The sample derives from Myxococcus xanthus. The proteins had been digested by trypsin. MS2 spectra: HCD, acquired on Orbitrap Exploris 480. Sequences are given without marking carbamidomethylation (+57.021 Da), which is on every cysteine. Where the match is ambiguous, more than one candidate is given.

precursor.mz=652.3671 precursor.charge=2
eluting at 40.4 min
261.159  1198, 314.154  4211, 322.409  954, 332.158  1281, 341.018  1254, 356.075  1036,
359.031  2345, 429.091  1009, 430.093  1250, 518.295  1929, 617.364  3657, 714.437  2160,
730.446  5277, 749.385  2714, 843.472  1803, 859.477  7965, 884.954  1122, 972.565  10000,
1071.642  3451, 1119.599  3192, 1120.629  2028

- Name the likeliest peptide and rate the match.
  1. MTVLELVTELR: near certain

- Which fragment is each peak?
  314.154 → b3-H2O+
332.158 → b3+
518.295 → y4+
617.364 → y5+
730.446 → y6+
859.477 → y7+
972.565 → y8+
1071.642 → y9+

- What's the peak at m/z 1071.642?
  The ion y9+ gives the peak at m/z 1071.642; it corresponds to the last 9 residues (VLELVTELR), charge 1+.